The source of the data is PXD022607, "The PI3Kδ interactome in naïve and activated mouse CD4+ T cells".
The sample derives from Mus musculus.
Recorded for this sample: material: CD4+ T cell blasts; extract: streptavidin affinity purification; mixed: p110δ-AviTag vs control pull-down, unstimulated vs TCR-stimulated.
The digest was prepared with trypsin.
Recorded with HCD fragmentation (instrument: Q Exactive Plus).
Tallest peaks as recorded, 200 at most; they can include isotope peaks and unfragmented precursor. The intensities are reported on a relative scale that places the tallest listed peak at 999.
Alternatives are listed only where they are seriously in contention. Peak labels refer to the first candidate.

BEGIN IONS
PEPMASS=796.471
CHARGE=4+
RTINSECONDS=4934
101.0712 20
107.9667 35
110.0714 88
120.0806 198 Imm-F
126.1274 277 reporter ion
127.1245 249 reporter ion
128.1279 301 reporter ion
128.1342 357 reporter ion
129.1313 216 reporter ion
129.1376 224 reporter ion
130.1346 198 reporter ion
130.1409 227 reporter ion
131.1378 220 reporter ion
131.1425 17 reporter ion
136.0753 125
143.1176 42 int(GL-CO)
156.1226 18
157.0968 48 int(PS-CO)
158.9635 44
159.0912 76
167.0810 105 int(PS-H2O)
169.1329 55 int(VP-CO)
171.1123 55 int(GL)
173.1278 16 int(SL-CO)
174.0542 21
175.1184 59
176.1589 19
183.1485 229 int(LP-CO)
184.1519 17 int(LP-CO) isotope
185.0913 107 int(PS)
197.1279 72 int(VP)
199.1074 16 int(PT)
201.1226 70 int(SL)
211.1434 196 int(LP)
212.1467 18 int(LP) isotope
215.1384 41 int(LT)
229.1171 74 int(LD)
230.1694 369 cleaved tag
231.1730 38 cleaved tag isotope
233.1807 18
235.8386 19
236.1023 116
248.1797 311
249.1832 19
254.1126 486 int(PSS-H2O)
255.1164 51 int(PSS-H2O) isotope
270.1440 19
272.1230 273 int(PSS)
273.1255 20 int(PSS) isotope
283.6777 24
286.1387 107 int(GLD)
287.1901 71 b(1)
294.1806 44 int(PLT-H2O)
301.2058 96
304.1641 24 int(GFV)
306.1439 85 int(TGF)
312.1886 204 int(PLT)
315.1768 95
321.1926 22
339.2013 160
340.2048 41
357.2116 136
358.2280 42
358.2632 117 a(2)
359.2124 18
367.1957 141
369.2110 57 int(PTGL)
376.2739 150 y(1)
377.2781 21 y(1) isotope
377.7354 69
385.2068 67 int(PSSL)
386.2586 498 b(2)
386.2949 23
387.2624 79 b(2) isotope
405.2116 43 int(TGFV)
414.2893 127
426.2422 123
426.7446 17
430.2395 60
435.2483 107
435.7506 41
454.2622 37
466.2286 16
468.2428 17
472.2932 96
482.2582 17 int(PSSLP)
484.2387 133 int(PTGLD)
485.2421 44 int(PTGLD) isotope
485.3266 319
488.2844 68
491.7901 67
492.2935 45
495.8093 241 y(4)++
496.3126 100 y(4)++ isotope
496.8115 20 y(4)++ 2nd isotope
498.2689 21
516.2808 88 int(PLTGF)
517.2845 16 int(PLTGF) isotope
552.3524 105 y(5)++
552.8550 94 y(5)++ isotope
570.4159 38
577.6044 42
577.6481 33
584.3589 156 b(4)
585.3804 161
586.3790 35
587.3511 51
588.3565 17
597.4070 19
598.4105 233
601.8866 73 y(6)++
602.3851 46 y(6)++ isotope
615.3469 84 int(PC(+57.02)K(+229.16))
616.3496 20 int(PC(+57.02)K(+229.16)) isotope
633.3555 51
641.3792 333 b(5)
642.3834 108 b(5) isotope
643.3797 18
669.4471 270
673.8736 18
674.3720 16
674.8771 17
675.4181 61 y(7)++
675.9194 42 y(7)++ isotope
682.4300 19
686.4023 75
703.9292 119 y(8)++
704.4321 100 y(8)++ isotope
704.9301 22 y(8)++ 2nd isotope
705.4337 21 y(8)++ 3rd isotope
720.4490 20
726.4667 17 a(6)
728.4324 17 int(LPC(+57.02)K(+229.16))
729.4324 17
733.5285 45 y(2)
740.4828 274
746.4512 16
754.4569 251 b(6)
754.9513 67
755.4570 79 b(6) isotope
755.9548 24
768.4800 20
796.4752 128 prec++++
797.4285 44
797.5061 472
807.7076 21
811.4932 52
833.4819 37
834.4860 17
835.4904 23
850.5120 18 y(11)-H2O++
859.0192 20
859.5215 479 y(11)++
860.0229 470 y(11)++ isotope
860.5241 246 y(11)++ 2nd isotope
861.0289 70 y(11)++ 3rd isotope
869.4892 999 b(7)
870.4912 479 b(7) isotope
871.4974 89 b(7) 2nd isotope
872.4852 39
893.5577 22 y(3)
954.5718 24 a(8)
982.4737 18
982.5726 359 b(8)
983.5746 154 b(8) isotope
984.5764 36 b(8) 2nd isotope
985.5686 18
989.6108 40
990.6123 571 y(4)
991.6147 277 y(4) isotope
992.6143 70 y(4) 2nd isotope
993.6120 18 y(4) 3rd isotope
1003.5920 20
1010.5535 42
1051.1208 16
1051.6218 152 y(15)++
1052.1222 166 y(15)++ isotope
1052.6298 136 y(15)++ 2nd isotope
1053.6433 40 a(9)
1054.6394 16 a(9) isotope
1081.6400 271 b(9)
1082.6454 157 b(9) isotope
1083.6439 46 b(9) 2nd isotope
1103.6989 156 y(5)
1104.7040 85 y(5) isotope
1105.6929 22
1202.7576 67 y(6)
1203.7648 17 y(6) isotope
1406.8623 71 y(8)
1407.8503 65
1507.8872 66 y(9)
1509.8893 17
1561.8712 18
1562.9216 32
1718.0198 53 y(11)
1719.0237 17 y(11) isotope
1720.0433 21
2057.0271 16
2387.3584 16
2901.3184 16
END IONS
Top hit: (+229.16)-GVPTGLDLVPSSLPLTGFVLPC(+57.02)K(+229.16)K(+229.16) [0.99]
Modifications: a TMT 6/10/11-plex tag on the N-terminus, carbamidomethylation on C22, a TMT 6/10/11-plex tag on K23 and a TMT 6/10/11-plex tag on K24
Protein match: Structure-specific endonuclease subunit SLX4 (Slx4, Q6P1D7)
Taxon: Mus musculus
Neutral mass: 3181.855 Da
Stretches of unproven order: P3-T4, P10-L13, P14-L15